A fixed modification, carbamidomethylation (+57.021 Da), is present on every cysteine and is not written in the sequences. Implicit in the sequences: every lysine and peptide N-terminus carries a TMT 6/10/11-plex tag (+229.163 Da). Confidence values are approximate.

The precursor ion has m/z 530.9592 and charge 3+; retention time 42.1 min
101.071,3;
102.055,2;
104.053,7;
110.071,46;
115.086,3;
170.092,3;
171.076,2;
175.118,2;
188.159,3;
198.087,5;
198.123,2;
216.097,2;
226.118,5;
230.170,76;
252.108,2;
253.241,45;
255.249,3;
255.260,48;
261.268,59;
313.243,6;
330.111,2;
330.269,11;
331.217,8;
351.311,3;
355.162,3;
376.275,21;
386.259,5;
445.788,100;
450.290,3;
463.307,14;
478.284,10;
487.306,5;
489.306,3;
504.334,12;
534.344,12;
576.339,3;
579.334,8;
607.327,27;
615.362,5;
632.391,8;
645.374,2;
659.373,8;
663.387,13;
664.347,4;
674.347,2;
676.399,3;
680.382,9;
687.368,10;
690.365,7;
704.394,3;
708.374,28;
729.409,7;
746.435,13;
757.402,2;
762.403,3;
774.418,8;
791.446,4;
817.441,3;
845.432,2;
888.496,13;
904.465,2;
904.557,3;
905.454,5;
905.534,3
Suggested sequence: TFETHNQQK (99%)
PTMs: only the fixed ones | Elemental formula: C64[13C]8H113N17[15N]2O21 | Calculated monoisotopic mass: 1589.8567 Da | Bond coverage: 8 of 8 | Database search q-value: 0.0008 | Source protein: Tensin (MGAL_10B015864, A0A8B6H8R7)
Interpreted peaks:
- 230.170: intact tag
- 110.071: imm(H)
- 708.374: b4
- 607.327: b3
- 376.275: y1
- 746.435: y4
- 504.334: y2
- 478.284: b2
- 680.382: a4
- 579.334: a3
- 632.391: y3
- 331.217: b1
- 729.409: y4-NH3
- 690.365: b4-H2O
- 487.306: y2-NH3
- 615.362: y3-NH3
- 817.441: a5
- 101.071: imm(Q)
- 450.290: a2
- 845.432: b5
- 102.055: imm(E)

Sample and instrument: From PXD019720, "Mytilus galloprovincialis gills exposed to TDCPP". Organism of origin: Mytilus galloprovincialis. Mediterranean mussels were exposed for 7 and 28 days to seawater (control), an acetone solvent control, or 10 µg/L of the flame retardant TDCPP, and their gill proteomes were compared. Gill protein pools from the six treatments were labelled with TMT 6-plex, with one pool per treatment in each of three multiplexed experiments. Each experiment was split into eight high-pH reversed-phase fractions. The enzyme used for digestion was trypsin. Instrument of acquisition: LTQ Orbitrap Elite.